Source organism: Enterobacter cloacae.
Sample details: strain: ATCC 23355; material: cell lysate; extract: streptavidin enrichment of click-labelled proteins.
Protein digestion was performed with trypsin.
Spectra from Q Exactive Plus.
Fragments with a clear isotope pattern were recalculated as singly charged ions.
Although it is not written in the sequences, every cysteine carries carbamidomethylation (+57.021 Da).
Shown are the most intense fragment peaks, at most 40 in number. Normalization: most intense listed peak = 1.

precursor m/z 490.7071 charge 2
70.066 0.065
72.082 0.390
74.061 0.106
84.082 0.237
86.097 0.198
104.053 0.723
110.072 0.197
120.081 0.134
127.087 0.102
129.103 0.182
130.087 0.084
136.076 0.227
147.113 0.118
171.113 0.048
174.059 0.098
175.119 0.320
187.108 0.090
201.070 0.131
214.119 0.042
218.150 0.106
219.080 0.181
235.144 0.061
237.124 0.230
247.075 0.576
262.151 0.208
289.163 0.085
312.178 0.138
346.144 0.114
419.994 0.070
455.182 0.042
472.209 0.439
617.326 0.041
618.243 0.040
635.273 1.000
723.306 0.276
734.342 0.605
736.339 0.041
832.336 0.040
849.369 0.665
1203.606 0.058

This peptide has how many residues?
7 residues long.

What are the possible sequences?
{"MDVYCHR": "very high, 99%"}

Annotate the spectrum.
175.119  y1
312.178  y2
472.209  y3
635.273  y4
734.342  y5
849.369  y6
247.075  b2
346.144  b3
455.182  y3-NH3
618.243  y4-NH3
832.336  y6-NH3
219.080  a2
72.082  imm V
104.053  imm M
110.072  imm H
136.076  imm Y

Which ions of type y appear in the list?
y1, y2, y3, y4, y5 and y6.

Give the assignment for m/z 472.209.
For m/z 472.209, the assignment is y3: the last 3 residues (CHR), charge 1+.

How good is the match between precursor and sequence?
The calculated value is m/z 490.7075, and the resulting error is -0.8 ppm.

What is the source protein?
Acetate kinase (ackA_1, A0A377LW73), residues 74 to 80; number of other genes with the same peptide: 1.